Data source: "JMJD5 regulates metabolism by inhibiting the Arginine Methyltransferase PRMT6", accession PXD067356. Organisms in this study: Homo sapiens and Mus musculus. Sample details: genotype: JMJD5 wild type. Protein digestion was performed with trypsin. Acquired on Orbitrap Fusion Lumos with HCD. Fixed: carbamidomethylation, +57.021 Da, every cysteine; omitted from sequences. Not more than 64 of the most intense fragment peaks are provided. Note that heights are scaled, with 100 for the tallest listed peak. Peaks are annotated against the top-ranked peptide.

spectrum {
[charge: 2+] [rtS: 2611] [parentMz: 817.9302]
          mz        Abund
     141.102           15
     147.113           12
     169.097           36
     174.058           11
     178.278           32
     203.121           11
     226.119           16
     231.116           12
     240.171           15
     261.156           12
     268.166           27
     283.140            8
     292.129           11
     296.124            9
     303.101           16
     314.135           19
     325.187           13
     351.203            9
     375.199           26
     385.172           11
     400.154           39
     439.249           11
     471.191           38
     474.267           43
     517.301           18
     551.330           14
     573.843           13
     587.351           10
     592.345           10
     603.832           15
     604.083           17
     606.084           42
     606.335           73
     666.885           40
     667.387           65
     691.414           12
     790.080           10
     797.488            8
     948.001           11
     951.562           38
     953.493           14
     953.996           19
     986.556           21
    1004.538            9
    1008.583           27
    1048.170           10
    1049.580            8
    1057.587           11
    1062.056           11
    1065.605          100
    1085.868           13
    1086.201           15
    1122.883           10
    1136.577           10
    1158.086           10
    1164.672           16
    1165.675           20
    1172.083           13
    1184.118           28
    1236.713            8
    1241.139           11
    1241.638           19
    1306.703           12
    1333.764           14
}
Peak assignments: 147.113 is y1 | 261.156 is y2 | 375.199 is y3 | 474.267 is y4 | 587.351 is y5 | 797.488 is y7 | 951.562 is y9 | 1008.583 is y10 | 1065.605 is y11 | 1164.672 is y12 | 666.885 is y14^2 | 174.058 is b1 | 303.101 is b2 | 400.154 is b3 | 471.191 is b4 | 268.166 is internal-PAV | 325.187 is internal-PAVG | 1165.675 is y12 M+1
Sequence: (ac)-MEPAVGGPGPLIVNNK - 99%
Formula: C72H119N19O22S
Theoretical neutral mass: 1633.8498 Da
Precursor error: -2.4 ppm
Bond coverage: 13 of 15
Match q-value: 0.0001
Protein match: Striatin-interacting protein 1 (STRIP1, Q5VSL9)
Location: 1-16
Organism: Homo sapiens
Observed mass: 1633.846 Da
Order taken from the database: P8-G9, P10-L11